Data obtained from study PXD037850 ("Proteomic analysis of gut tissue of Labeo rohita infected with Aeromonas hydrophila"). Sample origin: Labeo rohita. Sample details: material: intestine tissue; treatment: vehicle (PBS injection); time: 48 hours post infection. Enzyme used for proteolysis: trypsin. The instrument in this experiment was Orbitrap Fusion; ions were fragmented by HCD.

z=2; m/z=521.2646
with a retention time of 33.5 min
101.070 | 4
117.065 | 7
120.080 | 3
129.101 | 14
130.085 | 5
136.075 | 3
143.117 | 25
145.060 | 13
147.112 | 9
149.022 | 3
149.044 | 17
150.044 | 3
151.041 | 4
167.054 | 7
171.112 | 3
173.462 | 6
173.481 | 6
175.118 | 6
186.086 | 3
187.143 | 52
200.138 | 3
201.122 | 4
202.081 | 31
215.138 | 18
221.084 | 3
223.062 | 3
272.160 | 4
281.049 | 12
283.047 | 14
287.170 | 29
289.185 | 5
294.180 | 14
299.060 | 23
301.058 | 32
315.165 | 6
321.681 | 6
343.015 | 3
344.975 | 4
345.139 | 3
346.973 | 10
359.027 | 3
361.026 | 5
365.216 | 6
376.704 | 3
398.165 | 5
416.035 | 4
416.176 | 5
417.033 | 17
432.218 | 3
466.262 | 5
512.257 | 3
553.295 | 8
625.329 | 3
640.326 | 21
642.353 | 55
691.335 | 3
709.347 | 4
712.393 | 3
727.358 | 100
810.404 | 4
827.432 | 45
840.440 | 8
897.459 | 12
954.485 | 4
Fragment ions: 147.112 is y1; 294.180 is y2; 365.216 is y3; 466.262 is y4; 553.295 is y5; 640.326 is y6; 727.358 is y7; 840.440 is y8; 897.459 is y9; 954.485 is y10; 145.060 is b2; 202.081 is b3; 315.165 is b4; 129.101 is y1-H2O; 130.085 is y1-NH3; 709.347 is y7-H2O; 117.065 is a2; 287.170 is a4; 512.257 is precursor-H2O^2; 120.080 is F immonium
Call: SGGISSSTAFK
Confidence: 99%
Modifications: none
Chemical formula: C44H72N12O17
Calculated monoisotopic mass: 1040.5138 Da
Mass error: +0.8 ppm
Matched intensity: 40%
Bonds covered: 10 of 10
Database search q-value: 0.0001
Neutral mass: 1040.515 Da
Probably co-isolated: TLGQPIQER, 2+, precursor 521.29. Ions: 175.118 is y1; 215.138 is b2; 272.160 is b3; 432.218 is y3; 642.353 is y5; 827.432 is y7